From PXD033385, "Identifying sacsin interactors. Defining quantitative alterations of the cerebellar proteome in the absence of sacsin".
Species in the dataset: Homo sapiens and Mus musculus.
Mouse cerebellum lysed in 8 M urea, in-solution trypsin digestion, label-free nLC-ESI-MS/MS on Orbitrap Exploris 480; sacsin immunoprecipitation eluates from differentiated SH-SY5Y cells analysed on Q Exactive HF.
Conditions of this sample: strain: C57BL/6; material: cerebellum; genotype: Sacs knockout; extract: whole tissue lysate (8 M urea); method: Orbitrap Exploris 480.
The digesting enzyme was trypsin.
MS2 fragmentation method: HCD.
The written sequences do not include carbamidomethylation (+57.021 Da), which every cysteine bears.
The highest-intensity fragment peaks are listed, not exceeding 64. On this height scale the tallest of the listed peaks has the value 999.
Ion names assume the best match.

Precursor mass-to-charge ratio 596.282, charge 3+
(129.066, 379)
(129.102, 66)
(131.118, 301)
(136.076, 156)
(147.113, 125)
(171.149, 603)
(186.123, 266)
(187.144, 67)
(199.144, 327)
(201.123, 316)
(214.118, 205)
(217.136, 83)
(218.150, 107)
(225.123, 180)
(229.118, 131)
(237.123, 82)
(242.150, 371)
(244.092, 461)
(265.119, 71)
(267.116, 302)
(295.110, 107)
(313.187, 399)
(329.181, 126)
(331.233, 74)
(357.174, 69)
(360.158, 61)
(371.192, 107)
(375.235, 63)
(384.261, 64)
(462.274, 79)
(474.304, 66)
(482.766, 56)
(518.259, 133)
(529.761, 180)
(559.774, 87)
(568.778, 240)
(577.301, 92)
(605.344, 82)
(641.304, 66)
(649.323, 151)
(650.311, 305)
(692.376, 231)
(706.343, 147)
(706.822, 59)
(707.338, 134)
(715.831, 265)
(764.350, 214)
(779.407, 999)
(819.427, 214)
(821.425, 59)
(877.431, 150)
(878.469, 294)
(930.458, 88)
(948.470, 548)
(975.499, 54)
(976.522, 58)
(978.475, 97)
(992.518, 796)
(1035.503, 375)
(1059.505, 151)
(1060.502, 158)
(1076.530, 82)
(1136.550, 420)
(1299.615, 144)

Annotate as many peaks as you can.
y(1) = 147.113, y(4) = 649.323, y(5) = 764.350, y(6) = 877.431, y(7) = 978.475, y(8) = 1035.503, y(8)++ = 518.259, y(9) = 1136.550, y(9)++ = 568.778, y(10) = 1299.615, y(10)++ = 650.311, y(11)++ = 715.831, b(2) = 129.066, b(3) = 244.092, b(4) = 357.174, y(1)-H2O = 129.102, y(9)-H2O++ = 559.774, y(10)-H2O++ = 641.304, y(11)-H2O++ = 706.822, a(4) = 329.181, internal DIM = 360.158, imm. Y = 136.076

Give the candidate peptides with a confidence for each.
GADIMYTGTLDCWRK
Assignment confidence: 90%
Probably co-isolated: IQELEDMLAK [z=2] - y(2) = 218.150, b(2) = 242.150, y(3) = 331.233, b(3) = 371.192, y(4) = 462.274, y(5) = 577.301, y(6) = 706.343, y(7) = 819.427, y(8) = 948.470, y(9) = 1076.530